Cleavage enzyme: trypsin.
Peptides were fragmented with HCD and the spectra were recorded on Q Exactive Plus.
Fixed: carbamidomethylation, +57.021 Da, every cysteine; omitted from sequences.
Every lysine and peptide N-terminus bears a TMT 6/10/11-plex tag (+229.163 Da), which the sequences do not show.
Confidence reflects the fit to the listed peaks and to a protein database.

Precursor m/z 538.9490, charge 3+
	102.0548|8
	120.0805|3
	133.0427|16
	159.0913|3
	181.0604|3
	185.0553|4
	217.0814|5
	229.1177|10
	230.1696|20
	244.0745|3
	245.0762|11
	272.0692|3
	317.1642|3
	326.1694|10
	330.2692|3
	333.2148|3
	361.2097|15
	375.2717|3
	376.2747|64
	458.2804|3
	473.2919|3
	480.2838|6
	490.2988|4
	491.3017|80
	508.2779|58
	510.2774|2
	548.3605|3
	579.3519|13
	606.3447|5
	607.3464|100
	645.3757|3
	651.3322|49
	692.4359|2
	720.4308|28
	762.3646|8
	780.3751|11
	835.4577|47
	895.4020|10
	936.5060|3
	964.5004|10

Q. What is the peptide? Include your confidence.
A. MFVLDECDK (prob. 90%)

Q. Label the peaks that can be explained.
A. y1 (376.2747), y2 (491.3017), y3 (651.3322), y3++ (326.1694), y4 (780.3751), y5 (895.4020), b1 (361.2097), b2 (508.2779), b3 (607.3464), b4 (720.4308), b5 (835.4577), b6 (964.5004), y2-H2O (473.2919), y3-H2O++ (317.1642), y4-H2O (762.3646), a1 (333.2148), a2 (480.2838), a3 (579.3519), a4 (692.4359), a6 (936.5060), int DE-CO (217.0814), int LD (229.1177), int DE (245.0762), immonium E (102.0548), immonium F (120.0805), immonium C(cam) (133.0427), whole tag (230.1696)

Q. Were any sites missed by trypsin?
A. Missed sites: 0.

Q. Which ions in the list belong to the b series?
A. b1, b2, b3, b4, b5 and b6.

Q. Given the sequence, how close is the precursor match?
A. Calc. m/z 538.9472, error +3.3 ppm.